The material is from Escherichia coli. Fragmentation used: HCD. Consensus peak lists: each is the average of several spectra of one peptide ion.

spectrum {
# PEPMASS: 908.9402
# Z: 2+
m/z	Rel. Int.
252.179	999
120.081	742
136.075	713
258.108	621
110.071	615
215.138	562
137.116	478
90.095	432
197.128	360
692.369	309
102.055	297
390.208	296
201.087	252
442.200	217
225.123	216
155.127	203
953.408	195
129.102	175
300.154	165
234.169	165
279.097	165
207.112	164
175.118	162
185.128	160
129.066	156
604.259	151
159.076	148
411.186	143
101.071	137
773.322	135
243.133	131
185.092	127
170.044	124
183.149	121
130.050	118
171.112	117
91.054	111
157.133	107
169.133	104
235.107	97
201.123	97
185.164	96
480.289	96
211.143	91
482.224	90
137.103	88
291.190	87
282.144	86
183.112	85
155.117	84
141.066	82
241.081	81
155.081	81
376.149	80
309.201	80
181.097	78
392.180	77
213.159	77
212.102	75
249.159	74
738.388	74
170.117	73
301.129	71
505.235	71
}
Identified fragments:
* 102.055 = a1
* 136.075 = Y immonium
* 137.116 = y1-H2O
* 155.127 = y1
* 215.138 = a2
* 225.123 = b2-H2O
* 234.169 = y2-H2O
* 243.133 = b2
* 252.179 = y2
* 258.108 = int GEA
* 282.144 = b3-H2O
* 300.154 = b3
* 376.149 = int YPD
* 392.180 = int LYD
* 411.186 = b4-H2O
* 480.289 = y4
* 482.224 = b5-H2O
* 692.369 = y6
Candidate: EIGEALYDAYPDIDPK[+8.0142] (prob. 80%) / EIGEALYDAYPDLDPK[+8.0142] (prob. 10%)